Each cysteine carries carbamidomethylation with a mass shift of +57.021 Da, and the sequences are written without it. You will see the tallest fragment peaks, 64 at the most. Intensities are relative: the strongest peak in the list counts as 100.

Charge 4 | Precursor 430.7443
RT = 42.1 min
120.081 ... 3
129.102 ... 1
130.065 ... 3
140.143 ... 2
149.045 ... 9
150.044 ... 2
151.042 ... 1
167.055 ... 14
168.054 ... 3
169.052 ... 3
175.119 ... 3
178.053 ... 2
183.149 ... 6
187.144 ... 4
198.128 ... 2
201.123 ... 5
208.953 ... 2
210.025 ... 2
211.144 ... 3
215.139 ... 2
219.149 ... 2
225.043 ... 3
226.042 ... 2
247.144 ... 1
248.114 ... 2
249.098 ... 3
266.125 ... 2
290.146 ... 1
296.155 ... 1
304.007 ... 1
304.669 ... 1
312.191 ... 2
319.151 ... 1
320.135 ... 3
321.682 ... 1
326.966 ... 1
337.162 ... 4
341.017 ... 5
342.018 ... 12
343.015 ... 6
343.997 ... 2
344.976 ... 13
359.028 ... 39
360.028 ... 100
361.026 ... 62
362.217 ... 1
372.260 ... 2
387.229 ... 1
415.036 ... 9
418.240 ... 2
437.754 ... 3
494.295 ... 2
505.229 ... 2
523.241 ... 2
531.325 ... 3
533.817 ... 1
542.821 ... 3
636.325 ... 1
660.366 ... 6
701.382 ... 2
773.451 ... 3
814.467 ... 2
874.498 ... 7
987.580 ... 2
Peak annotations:
175.119 → y1 +R
290.146 → y2 +D
418.240 → y3 +K
531.325 → y4 +I
660.366 → y5 +E
773.451 → y6 +I
387.229 → y6²⁺
874.498 → y7 +T
437.754 → y7²⁺
987.580 → y8 +L
494.295 → y8²⁺
542.821 → y9²⁺ +P
362.217 → y9³⁺
266.125 → b2 +QH
337.162 → b3 +A
523.241 → b4 +W
636.325 → b5 +L
321.682 → y5-H2O²⁺
533.817 → y9-H2O²⁺
248.114 → b2-H2O
249.098 → b2-NH3
319.151 → b3-H2O
320.135 → b3-NH3
505.229 → b4-H2O
Top hit: QHAWLPLTIEIKDR [99%]
PTMs: none | Formula: C79H126N22O21 | Explained intensity: 15% | Cleavages seen: 12 of 13 | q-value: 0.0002 | From protein: T-cell leukemia/lymphoma protein 1A (TCL1A, P56279) | Organism: Homo sapiens | Neutral mass: 1718.948 Da | Residues the ladder does not order: Q1-H2

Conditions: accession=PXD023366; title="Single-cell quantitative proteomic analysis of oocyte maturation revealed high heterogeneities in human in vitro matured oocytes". The material is from Homo sapiens. Single oocytes lysed in RapiGest, reduced with DTT, alkylated with iodoacetamide, digested with trypsin, desalted on StageTips; label-free LC-MS/MS on a Q Exactive HF. Sample conditions: material: oocyte (single cell); time: metaphase II; treatment: in vivo maturation. The proteins had been digested by trypsin. Precursors were fragmented using HCD; instrument: Q Exactive HF.